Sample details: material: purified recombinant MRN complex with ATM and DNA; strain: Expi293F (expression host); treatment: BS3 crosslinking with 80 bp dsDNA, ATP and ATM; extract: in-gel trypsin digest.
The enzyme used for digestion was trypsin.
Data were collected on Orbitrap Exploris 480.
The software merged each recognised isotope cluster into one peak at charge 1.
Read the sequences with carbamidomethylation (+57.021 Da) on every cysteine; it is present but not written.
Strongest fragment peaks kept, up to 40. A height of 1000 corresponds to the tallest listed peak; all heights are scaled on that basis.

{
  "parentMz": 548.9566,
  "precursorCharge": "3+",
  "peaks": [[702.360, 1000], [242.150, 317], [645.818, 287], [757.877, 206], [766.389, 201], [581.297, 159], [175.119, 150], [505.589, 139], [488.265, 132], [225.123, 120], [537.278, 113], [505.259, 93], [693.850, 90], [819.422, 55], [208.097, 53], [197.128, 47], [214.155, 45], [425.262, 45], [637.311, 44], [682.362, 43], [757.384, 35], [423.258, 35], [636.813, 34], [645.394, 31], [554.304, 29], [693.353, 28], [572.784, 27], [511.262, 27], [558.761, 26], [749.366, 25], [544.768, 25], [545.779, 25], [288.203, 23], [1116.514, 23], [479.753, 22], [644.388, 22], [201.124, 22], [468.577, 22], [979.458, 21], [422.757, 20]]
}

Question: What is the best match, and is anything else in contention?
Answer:
1. LQLQ[Deamidated]ADRHQEHIR [near certain]

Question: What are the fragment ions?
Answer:
  175.119 y1
  288.203 y2
  425.262 y3
  554.304 y4
  682.362 y5
  819.422 y6
  488.265 y7++
  545.779 y8++
  581.297 y9++
  645.818 y10++
  702.360 y11++
  468.577 y11+++
  766.389 y12++
  511.262 y12+++
  242.150 b2
  537.278 y4-NH3
  479.753 y7-NH3++
  572.784 y9-NH3++
  636.813 y10-H2O++
  637.311 y10-NH3++
  693.353 y11-H2O++
  693.850 y11-NH3++
  757.384 y12-H2O++
  757.877 y12-NH3++
  225.123 b2-NH3
  214.155 a2